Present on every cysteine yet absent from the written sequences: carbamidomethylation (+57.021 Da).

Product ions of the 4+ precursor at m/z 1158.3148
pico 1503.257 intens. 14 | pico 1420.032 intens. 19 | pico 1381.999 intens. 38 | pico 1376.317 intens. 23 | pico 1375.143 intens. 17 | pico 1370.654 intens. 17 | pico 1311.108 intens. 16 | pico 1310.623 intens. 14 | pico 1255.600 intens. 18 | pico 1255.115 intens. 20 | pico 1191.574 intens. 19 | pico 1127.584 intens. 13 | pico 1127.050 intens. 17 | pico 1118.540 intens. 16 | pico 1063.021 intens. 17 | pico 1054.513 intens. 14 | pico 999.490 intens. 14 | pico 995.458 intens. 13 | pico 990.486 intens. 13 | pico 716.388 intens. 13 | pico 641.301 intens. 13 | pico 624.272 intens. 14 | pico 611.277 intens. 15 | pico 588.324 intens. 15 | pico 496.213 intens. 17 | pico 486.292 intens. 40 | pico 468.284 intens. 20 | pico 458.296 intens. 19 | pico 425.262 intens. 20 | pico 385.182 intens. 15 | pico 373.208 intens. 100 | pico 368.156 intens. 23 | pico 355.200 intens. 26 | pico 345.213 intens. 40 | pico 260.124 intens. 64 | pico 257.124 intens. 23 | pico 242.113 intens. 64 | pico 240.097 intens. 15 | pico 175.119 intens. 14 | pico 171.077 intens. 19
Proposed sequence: STAILPEQQQQQQQQQQQQQQQQQQQQQQQQQQYHIR selected as M+1 (85%)
PTMs: none; Monoisotopic mass: 4628.2213 Da; Matched intensity: 71%; Residues the ladder does not order: S1-A3, P6-Q18, H35-I36
Explained peaks: 373.208 (b4) | 260.124 (b3) | 242.113 (b3-H2O) | 345.213 (a4) | 486.292 (b5) | 1381.999 (y32 3+) | 355.200 (b4-H2O) | 257.124 (internal QQ) | 468.284 (b5-H2O) | 425.262 (y3) | 1255.115 (y19 2+) | 171.077 (b2-H2O) | 458.296 (a5) | 1063.021 (y16 2+) | 1127.050 (y17 2+) | 1118.540 (y17-NH3 2+) | 385.182 (internal QQQ) | 588.324 (y4) | 611.277 (internal PEQQQ) | 1310.623 (y20-NH3 2+) | 175.119 (y1) | 1054.513 (y16-NH3 2+) | 716.388 (y5) | 990.486 (y15-NH3 2+)

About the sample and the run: Biological source: Homo sapiens. The protein sample was treated with trypsin for digestion. Precursor fragmentation: HCD.